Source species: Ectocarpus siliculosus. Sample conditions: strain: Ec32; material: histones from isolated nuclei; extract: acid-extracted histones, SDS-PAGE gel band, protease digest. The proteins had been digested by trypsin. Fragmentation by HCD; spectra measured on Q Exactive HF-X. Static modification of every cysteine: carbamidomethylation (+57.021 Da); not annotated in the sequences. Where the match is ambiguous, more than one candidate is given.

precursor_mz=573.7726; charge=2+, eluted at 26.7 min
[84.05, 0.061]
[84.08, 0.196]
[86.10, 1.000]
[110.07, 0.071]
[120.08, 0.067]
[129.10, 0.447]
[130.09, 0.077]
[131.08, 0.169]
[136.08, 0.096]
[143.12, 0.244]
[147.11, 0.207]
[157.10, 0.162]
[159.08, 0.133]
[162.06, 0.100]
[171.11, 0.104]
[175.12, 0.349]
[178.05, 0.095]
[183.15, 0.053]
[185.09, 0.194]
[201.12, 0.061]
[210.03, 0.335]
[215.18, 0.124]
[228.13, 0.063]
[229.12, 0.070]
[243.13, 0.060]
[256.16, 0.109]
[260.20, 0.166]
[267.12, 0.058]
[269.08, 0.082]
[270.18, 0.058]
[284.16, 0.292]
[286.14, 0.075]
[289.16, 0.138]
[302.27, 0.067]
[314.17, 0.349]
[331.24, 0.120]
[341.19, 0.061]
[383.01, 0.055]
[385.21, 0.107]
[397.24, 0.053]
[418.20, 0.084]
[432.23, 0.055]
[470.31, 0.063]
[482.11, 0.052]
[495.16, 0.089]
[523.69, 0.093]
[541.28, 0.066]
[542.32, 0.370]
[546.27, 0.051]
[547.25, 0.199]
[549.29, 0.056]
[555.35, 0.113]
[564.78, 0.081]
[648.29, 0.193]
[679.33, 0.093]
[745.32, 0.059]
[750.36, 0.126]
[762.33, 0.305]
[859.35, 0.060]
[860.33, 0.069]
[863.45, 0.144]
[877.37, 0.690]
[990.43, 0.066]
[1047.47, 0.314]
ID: VGIDNTEENR
Probability correct: 99%
PTMs: none | Cleavages seen: 9 of 9 | Stretches of unproven order: none
Ion assignments: L/I immonium (86.10), y7 (877.37), a2 (129.10), y1 (175.12), y9 (1047.47), y6 (762.33), GI-CO internal (143.12), y4 (547.25), y5 (648.29), b2 (157.10), y2 (289.16), b4 (385.21), GI internal (171.11), y3 (418.20), GID internal (286.14), ID internal (229.12), y7-NH3 (860.33), E-H2O immonium (84.05), ID-CO internal (201.12), y7-H2O (859.35), b3 (270.18)